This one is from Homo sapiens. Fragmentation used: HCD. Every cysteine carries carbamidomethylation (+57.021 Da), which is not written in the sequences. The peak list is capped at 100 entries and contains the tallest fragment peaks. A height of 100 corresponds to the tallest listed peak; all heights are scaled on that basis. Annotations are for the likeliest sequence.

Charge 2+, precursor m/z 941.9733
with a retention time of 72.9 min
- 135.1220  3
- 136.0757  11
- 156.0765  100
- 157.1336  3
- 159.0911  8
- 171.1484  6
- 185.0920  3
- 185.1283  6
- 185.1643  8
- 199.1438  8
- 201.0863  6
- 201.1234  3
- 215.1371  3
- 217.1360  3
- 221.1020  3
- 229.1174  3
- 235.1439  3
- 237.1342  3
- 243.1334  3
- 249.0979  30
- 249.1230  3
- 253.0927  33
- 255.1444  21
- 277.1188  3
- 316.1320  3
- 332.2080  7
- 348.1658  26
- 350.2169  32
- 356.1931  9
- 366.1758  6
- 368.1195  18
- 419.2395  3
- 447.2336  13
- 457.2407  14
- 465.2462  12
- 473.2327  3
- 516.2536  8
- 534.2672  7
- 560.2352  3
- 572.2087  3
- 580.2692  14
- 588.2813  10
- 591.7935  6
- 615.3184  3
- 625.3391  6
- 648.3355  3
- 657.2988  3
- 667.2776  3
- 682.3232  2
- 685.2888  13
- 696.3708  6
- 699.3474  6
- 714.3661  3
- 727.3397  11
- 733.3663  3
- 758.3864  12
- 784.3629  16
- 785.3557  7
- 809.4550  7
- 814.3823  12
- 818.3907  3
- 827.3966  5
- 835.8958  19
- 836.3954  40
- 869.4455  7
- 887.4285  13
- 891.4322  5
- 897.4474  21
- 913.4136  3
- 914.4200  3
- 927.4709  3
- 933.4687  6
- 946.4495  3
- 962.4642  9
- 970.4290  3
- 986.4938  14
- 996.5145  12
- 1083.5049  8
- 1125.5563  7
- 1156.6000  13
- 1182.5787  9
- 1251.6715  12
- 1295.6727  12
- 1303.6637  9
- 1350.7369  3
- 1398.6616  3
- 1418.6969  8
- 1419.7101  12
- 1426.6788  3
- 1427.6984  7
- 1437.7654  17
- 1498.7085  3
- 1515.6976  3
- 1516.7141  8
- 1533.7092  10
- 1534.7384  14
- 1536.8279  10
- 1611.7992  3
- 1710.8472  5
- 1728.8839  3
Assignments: 156.0765 = y1, 185.1643 = a2, 201.1234 = internal TV, 229.1174 = internal VE, 237.1342 = y2-H2O, 253.0927 = internal HD, 255.1444 = y2, 332.2080 = b3-H2O, 350.2169 = b3, 356.1931 = y3, 366.1758 = internal IHD, 368.1195 = internal HDN[Deamidated], 447.2336 = b4-H2O, 457.2407 = y4, 465.2462 = b4, 580.2692 = b5, 588.2813 = y5, 591.7935 = b11²⁺, 648.3355 = b12²⁺, 699.3474 = a6, 727.3397 = b6, 758.3864 = y7, 784.3629 = b7, 835.8958 = y15²⁺, 869.4455 = a8, 887.4285 = y8, 897.4474 = b8, 986.4938 = y9, 996.5145 = b9, 1125.5563 = b10, 1156.6000 = y11, 1182.5787 = b11, 1295.6727 = b12, 1303.6637 = y12, 1418.6969 = y13, 1419.7101 = y13 13C, 1710.8472 = b16-NH3
Suggested sequence: VIHDN[Deamidated]FGIVEGLMTTVH - secure
Modified residues: deamidation on N5; Error: +1.4 ppm; Explained intensity: 56%; Protein: Glyceraldehyde-3-phosphate dehydrogenase (GAPDH, P04406); Location: 163-179; Residues whose order the peaks leave open: V1-I2